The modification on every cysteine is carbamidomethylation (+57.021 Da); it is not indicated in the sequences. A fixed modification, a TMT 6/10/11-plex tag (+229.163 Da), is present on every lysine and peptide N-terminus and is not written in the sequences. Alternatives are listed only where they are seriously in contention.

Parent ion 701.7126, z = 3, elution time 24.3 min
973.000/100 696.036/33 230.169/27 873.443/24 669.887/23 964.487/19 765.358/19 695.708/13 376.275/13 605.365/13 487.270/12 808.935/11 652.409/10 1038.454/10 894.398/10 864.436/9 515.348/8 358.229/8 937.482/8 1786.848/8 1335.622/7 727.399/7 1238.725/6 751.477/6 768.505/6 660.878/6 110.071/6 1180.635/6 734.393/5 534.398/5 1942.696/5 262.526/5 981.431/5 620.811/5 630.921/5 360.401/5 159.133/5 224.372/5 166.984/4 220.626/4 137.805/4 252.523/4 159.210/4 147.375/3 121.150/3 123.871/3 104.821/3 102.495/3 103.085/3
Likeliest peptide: QEYDESGPSIVHRK
Estimated probability: 99%
PTMs: only the fixed ones
Monoisotopic mass: 2102.1162 Da
Intensity explained: 55%
Cleavages seen: 9 of 13
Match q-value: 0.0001
Precursor neutral mass: 2102.116 Da
Peak identities: 110.07: H immonium, 230.17: tag ion, 358.23: b1, 376.28: y1, 487.27: b2, 515.35: y2-17, 605.37: y9^2+, 652.41: y3-17, 660.88: y10-18^2+, 669.89: y10^2+, 695.71: parent-18^3+, 696.04: parent-17^3+, 727.40: y11^2+, 751.48: y4-17, 765.36: b4, 768.51: y4, 808.94: y12^2+, 864.44: b13^2+, 873.44: y13^2+, 894.40: b5, 981.43: b6, 1038.45: b7, 1335.62: b10

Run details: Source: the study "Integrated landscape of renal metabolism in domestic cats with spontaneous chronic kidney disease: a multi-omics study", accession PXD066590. Organism of origin: Felis catus. Experimental condition: material: kidney medulla. The enzyme used for digestion was trypsin. MS instrument: Orbitrap Fusion Lumos.